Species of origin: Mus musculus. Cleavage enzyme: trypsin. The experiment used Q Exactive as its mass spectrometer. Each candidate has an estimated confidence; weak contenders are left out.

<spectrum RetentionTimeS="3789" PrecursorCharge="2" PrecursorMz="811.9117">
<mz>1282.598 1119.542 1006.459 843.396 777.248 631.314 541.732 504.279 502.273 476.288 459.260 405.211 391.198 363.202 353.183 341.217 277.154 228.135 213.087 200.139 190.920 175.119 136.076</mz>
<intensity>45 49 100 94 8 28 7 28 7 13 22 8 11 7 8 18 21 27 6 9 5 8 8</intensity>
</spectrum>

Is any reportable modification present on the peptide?
Modifications to report: none.

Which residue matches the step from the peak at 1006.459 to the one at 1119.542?
Spacing 113.083 -> leucine or isoleucine (L/I), residue mass 113.084.

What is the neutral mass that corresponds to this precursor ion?
Neutral mass = 2 × (m/z − 1.00728) = 1621.809 Da.

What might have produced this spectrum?
AGVIYIYPDEAAANR [very strong, 99%]

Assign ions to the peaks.
136.076 [Imm-Y], 175.119 [y1], 200.139 [a3], 213.087 [int PD], 228.135 [b3], 277.154 [int IY], 341.217 [b4], 476.288 [a5], 502.273 [y5], 504.279 [b5], 631.314 [y6], 843.396 [y8], 1006.459 [y9], 1119.542 [y10], 1282.598 [y11]

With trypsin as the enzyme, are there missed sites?
No, none.

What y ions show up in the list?
y1, y5, y6, y8, y9, y10 and y11.

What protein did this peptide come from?
AMP deaminase 1 (Ampd1, Q3V1D3), residues 210 to 224.